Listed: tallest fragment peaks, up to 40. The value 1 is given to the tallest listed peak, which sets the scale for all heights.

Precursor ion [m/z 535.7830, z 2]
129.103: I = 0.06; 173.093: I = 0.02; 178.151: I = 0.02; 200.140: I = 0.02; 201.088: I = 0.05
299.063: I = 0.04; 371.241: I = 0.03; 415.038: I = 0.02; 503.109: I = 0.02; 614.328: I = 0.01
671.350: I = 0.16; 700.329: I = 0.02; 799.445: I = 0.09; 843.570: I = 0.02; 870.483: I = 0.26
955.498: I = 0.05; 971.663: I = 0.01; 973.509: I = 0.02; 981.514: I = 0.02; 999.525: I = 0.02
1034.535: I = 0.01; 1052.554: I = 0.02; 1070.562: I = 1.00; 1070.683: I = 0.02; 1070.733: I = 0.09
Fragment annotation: 371.24 -> y3 +VRP; 614.33 -> y5 +NE; 671.35 -> y6 +G; 799.45 -> y7 +K; 870.48 -> y8 +A; 999.53 -> y9 +E; 201.09 -> b2 +AE; 700.33 -> b7; 955.50 -> b9 +VR; 981.51 -> y9-H2O; 173.09 -> a2; 1070.56 -> precursor
Ranking:
* AEAKGNEVRP (0.99)
Mods: none
Elemental formula: C44H75N15O16
Monoisotopic mass: 1069.5516 Da
Share of listed intensity explained: 82%
Backbone bonds with an ion: 7 of 9
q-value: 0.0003
Protein: X-box-binding protein 1 (XBP1, P17861)
Protein's organism: Homo sapiens
Precursor neutral mass: 1069.551 Da

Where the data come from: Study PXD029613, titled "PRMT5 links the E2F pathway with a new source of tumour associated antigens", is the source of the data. The sample derives from Homo sapiens. Sample conditions: strain: HCT116; material: colon cancer cells. Digestion protocol: none (no protease). Instrument of acquisition: Orbitrap Fusion Lumos.